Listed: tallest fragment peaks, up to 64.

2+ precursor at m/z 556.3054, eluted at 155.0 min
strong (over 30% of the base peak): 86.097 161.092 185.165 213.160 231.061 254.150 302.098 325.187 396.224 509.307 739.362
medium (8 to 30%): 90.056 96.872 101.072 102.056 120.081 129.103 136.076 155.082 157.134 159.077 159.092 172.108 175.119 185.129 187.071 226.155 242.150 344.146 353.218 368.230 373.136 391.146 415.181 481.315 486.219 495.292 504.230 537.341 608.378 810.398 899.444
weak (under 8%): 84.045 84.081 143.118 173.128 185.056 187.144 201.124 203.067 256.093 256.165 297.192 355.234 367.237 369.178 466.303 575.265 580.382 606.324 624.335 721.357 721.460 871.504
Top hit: VLPGVAALN(deam)DAA
Confidence: 98%
Modifications: deamidation on N9
Formula: C49H82N12O17
Monoisotopic mass: 1110.5921 Da
Error: +3.7 ppm
Share of listed intensity explained: 62%
Bond coverage: 8 of 11
Precursor neutral mass: 1110.596 Da
Order not fixed by the main ion series: V1-L2, P3-G4, N9-D10
Annotated peaks: 86.097 (immonium L/I) | 90.056 (y1) | 161.092 (y2) | 185.165 (a2) | 213.160 (b2) | 242.150 (int. VAA) | 254.150 (int. PGV) | 256.165 (int. AAL) | 302.098 (int. N(deam)DA) | 325.187 (int. PGVA) | 344.146 (int. LN(deam)D) | 355.234 (int. VAAL) | 367.237 (b4) | 373.136 (y4-H2O) | 391.146 (y4) | 396.224 (int. PGVAA) | 415.181 (int. ALN(deam)D) | 466.303 (b5) | 486.219 (y5-H2O) | 504.230 (y5) | 509.307 (int. PGVAAL) | 537.341 (b6) | 575.265 (y6) | 580.382 (a7) | 608.378 (b7) | 721.460 (b8) | 899.444 (y10)

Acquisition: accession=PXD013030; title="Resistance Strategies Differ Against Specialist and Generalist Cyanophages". Sample conditions: organism: Synechococcus; treatment: cyanophage infection. Protease: trypsin. The mass spectrometer used was Q Exactive, with HCD as the fragmentation method.